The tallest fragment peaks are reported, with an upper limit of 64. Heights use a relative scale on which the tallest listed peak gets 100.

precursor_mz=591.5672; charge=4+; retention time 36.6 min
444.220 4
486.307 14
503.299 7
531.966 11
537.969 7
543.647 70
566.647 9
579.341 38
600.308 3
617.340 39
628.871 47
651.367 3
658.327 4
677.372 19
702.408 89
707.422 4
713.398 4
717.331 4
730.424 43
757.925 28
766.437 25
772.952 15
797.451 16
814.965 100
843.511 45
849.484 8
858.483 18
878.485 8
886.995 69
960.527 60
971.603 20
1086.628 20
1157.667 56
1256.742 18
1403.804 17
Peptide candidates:
1. SLDQFGSPQFVADKLINAEKR - near certain
Modifications: none | Chemical formula: C105H167N29O33 | Backbone bonds with an ion: 14 of 20
Identified fragments: b4 (444.220), y8^2 (486.307), y4 (503.299), y14^3 (543.647), y10^2 (579.341), y5-NH3 (600.308), y5 (617.340), y11^2 (628.871), internal PQFVAD (658.327), y12^2 (702.408), y6-NH3 (713.398), b7-H2O (717.331), y6 (730.424), y13-NH3^2 (757.925), y13^2 (766.437), y14^2 (814.965), y7 (843.511), y15-H2O^2 (849.484), y15^2 (858.483), y16-NH3^2 (878.485), y16^2 (886.995), y17^2 (960.527), y8 (971.603), y9 (1086.628), y10 (1157.667), y11 (1256.742), y12 (1403.804)

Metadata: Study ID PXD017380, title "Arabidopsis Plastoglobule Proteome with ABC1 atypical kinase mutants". Species of origin: Arabidopsis thaliana. Recorded for this sample: strain: Col-0; time: 2.5 weeks growth; medium: soil, 16 hour photoperiod. Proteolysis: trypsin. Instrument of acquisition: Q Exactive.